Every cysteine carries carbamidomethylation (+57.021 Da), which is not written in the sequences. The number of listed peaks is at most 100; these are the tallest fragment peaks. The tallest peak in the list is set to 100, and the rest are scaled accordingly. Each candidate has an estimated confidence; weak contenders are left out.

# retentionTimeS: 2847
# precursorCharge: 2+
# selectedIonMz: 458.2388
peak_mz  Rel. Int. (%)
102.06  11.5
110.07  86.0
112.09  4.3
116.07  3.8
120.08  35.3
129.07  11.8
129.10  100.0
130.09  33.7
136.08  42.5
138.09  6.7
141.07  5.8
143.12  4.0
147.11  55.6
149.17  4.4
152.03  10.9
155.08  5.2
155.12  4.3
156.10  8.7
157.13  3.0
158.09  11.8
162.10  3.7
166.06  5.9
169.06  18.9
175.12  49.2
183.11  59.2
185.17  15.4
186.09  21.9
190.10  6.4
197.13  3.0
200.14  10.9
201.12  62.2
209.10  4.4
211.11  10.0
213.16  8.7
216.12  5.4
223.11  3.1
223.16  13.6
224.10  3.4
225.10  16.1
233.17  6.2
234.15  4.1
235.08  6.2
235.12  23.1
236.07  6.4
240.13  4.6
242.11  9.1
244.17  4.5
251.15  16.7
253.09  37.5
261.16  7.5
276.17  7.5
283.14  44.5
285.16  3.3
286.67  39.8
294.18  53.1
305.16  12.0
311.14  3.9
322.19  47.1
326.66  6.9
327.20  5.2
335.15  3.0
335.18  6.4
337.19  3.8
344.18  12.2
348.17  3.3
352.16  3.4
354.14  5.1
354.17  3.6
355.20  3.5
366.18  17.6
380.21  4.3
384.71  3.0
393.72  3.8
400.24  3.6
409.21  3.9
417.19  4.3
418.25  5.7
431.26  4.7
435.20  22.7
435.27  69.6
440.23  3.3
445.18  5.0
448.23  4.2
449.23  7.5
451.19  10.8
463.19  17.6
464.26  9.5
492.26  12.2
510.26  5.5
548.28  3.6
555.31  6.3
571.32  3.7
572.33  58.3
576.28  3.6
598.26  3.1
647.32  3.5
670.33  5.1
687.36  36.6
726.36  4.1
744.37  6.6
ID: EVDHLFR, 99%
Calculated mass: 914.4610 Da
Error: +2.2 ppm
Cleavages seen: 6 of 6
Taxon: Fusobacterium nucleatum
Fragment assignments:
102.06  a1
110.07  imm. H
112.09  imm. R-NH3
120.08  imm. F
158.09  y1-NH3
175.12  y1
201.12  a2
211.11  b2-H2O
286.67  y4 2+
305.16  y2-NH3
322.19  y2
335.18  y5-H2O 2+
344.18  y5 2+
352.16  internal VDH
366.18  internal DHL
384.71  y6-H2O 2+
393.72  y6 2+
418.25  y3-NH3
435.27  y3
449.23  precursor-H2O 2+
463.19  b4-H2O
555.31  y4-NH3
572.33  y4
576.28  b5-H2O
670.33  y5-NH3
687.36  y5

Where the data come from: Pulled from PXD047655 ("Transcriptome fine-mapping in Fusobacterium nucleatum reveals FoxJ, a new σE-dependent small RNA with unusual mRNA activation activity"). Organism(s): Fusobacterium nucleatum subsp. nucleatum ATCC 23726. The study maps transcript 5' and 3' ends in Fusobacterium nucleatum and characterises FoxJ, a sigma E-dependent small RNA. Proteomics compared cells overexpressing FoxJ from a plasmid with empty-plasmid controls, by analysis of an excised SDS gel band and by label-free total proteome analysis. Experimental condition: strain: ATCC 23726; material: cells; genome: NZ_CP028109.1. Cleavage enzyme: trypsin. Setup: Orbitrap Fusion, HCD.